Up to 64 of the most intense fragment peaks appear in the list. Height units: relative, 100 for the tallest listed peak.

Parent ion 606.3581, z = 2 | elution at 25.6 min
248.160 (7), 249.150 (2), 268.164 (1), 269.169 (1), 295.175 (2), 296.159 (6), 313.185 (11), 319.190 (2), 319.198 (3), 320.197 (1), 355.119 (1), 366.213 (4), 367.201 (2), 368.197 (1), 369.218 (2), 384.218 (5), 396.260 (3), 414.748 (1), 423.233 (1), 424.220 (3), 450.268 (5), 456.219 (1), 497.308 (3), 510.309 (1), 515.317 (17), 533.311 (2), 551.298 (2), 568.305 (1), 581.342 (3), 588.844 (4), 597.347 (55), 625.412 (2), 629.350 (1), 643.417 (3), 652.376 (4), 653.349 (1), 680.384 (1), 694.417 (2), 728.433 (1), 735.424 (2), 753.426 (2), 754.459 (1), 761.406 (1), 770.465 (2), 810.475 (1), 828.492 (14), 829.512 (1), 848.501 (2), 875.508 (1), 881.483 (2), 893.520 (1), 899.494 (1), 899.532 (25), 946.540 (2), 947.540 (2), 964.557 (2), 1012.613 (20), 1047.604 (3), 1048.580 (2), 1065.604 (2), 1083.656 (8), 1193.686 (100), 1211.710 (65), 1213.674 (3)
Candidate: QAIAGQKPVATK
Reliability: 99%
Mods: none; Molecular formula: C53H94N16O16; Protein match: Large ribosomal subunit protein uL5 (rplE, B8H4E6); Protein positions: 64-75; Taxon: Caulobacter vibrioides
Marked peaks: {"1211.710": "p+", "597.347": "p-H2O++", "899.532": "y(9)+", "1012.613": "y(10)+", "515.317": "y(5)+", "828.492": "y(8)+", "313.185": "b(3)+", "1083.656": "y(11)+", "248.160": "y(2)+", "296.159": "b(3)-NH3+", "450.268": "y(9)++", "384.218": "b(4)+", "366.213": "b(4)-H2O+", "1047.604": "b(11)-H2O+", "424.220": "b(5)-NH3+", "396.260": "internal KPVA", "643.417": "y(6)+", "319.198": "y(3)+", "497.308": "y(5)-H2O+", "947.540": "b(10)-NH3+", "295.175": "b(3)-H2O+", "964.557": "b(10)+", "625.412": "y(6)-H2O+", "946.540": "b(10)-H2O+", "1065.604": "b(11)+", "533.311": "b(11)++", "367.201": "b(4)-NH3+", "1048.580": "b(11)-NH3+", "551.298": "b(6)-H2O+", "810.475": "y(8)-H2O+", "875.508": "b(9)-H2O+", "893.520": "b(9)+", "680.384": "b(7)-NH3+", "423.233": "b(5)-H2O+", "268.164": "internal PVA", "414.748": "y(8)++"}

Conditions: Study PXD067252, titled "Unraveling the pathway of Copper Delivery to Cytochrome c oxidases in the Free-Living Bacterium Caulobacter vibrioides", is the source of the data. The sample was taken from Caulobacter vibrioides NA1000. Conditions of this sample: strain: NA1000; material: whole cells. Protease used: trypsin. Run on timsTOF Pro.